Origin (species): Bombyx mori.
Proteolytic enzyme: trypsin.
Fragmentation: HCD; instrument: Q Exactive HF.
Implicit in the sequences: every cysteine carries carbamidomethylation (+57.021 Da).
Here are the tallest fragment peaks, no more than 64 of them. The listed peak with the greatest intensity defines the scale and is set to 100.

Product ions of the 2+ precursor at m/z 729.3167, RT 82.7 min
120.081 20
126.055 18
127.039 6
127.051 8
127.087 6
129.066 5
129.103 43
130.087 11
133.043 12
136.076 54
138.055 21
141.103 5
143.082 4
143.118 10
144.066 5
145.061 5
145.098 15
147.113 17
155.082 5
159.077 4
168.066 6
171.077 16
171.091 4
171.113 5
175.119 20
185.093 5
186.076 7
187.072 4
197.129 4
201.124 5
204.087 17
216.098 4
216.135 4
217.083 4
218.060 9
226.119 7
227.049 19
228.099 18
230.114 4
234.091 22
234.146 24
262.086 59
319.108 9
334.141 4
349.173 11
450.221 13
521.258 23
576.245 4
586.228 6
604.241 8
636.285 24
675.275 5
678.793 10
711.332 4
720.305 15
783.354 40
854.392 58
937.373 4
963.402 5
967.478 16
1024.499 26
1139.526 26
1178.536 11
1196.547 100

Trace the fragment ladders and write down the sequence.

The neutral mass calculated from the precursor m/z 729.3167 and charge 2+ is 1456.619 Da.

With water plus a proton (19.018) as the starting point, the y ladder from the C-terminus reads:
y1 147.113: +128.095 = K
y2 234.146: +87.033 = S
y3 349.173: +115.027 = D
y4 450.221: +101.048 = T
y5 521.258: +71.037 = A
y6 636.285: +115.027 = D
y7 783.354: +147.069 = F
y8 854.392: +71.038 = A
y9 967.478: +113.086 = L/I
y10 1024.499: +57.021 = G
y11 1139.526: +115.027 = tentatively D
y12 1196.547: +57.021 = G
From the last y ion to the intact peptide (MH+): 261.08 = a gap that could be C(+57.02) + T, or M(+15.99) + N

b-ion ladder, read starting at the N-terminus, from a single proton (1.007):
b2 262.086: +261.079 = a gap that could be C(+57.02) + T, or M(+15.99) + N
b3 319.108: +57.022 = G
b? 604.241: +285.133 = a gap that could be E + R, or V + W
b? 675.275: +71.034 = A
b? 937.373: +262.098 = a gap that could be D + F, or M + M

Combined: [261.079 Da]G[115.027 Da]GLAFDATDSK. These steps give only the mass of each gap. L = Leu or Ile.

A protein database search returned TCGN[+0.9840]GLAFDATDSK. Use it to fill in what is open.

TC[+57.0215] weighs 261.078, for the gap of 261.079.
N[+0.9840] weighs 115.027, for the gap of 115.027.
The whole peptide comes to 1456.614 Da, against 1456.619 measured.

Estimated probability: 99%
Interpreted peaks:
  120.081 immonium F
  129.103 y1-H2O
  130.087 y1-NH3
  133.043 immonium C(cam)
  143.118 int. GL-CO
  147.113 y1
  159.077 int. DA-CO
  171.113 int. GL
  187.072 int. DA
  216.135 y2-H2O
  217.083 int. TD
  218.060 int. CG
  234.091 a2
  234.146 y2
  262.086 b2
  319.108 b3
  334.141 int. AFD
  349.173 y3
  450.221 y4
  521.258 y5
  576.245 a6
  586.228 b6-H2O
  604.241 b6
  636.285 y6
  675.275 b7
  678.793 y13^2+
  720.305 p-H2O^2+
  783.354 y7
  854.392 y8
  937.373 b9
  967.478 y9
  1024.499 y10
  1139.526 y11
  1178.536 y12-H2O
  1196.547 y12